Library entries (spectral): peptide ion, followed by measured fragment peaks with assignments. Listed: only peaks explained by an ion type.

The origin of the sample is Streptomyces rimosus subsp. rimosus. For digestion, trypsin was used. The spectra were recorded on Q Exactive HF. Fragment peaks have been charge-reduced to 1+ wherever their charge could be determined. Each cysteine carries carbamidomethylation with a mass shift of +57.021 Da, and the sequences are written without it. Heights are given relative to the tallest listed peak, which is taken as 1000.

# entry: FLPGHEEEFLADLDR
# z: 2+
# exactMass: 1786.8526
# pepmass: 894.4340
155.082, 22 <PG internal>; 175.119, 134 <y1+>; 233.166, 89 <a2+>
261.160, 26 <b2+>; 267.110, 47 <HE internal>; 292.141, 81 <PGH internal>
403.232, 114 <y3+>; 421.184, 71 <PGHE internal>; 518.257, 43 <y4+>
550.226, 33 <PGHEE internal>; 589.294, 63 <y5+>; 679.267, 40 <PGHEEE internal>
702.380, 53 <y6+>; 849.447, 81 <y7+>; 939.422, 40 <b8+>
978.492, 103 <y8+>; 1107.533, 191 <y9+>; 1218.558, 32 <y10-H2O+>
1236.578, 216 <y10+>; 1373.636, 283 <y11+>; 1430.655, 161 <y12+>
1509.700, 106 <y13-H2O+>; 1527.711, 1000 <y13+>; 1640.790, 54 <y14+>
P(correct): 0.99